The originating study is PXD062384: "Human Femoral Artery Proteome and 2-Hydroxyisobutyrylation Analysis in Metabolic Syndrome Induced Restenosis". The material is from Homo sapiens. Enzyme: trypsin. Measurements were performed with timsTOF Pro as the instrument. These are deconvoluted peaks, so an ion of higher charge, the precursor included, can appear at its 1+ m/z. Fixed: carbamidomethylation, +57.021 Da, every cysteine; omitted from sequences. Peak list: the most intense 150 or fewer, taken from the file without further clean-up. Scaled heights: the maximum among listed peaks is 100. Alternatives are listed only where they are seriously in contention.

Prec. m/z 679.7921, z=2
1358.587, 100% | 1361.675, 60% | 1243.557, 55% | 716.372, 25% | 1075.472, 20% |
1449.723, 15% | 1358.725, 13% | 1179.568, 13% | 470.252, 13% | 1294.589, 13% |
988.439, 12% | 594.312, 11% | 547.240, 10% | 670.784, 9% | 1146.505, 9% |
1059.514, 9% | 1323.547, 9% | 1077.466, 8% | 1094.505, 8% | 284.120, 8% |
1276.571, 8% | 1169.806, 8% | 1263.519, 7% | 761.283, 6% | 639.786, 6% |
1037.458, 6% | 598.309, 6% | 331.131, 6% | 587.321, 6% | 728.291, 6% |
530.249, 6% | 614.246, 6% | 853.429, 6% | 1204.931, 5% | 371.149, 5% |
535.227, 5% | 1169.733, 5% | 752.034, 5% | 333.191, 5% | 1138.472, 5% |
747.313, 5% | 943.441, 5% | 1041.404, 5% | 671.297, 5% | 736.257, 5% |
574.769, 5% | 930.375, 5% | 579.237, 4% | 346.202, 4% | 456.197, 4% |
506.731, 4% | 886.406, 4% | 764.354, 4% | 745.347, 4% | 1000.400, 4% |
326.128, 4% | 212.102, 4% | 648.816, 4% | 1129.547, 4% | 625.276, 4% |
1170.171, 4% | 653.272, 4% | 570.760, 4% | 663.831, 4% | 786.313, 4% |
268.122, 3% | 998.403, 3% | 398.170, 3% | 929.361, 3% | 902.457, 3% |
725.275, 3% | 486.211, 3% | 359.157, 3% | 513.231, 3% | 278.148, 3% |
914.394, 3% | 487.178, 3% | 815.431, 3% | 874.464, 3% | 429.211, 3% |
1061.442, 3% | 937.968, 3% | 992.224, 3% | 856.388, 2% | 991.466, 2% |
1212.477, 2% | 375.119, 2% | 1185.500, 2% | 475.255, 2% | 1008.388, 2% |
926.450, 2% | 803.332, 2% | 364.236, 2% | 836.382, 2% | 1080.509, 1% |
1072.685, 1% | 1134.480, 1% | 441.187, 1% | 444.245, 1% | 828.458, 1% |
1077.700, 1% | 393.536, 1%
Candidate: DPASDQM[+15.9949]QHWK [99%]
Mods: oxidation on M7 | Calculated monoisotopic mass: 1357.5721 Da | Precursor error: -1.8 ppm | Explained intensity: 37% | Taxon: Homo sapiens | Observed mass: 1357.570 Da | Residues the ladder does not order: D5-Q6
What each peak is: 284.120 is b(3)+, 333.191 is y(2)+, 371.149 is b(4)+, 470.252 is y(3)+, 486.211 is y(7)-NH3++, 598.309 is y(4)+, 614.246 is b(6)+, 670.784 is precursor-H2O++, 745.347 is y(5)+, 761.283 is b(7)+, 856.388 is y(6)-NH3+, 988.439 is y(7)+, 1008.388 is b(9)-H2O+, 1075.472 is y(8)+, 1146.505 is y(9)+, 1212.477 is b(10)+, 1243.557 is y(10)+, 1358.587 is precursor+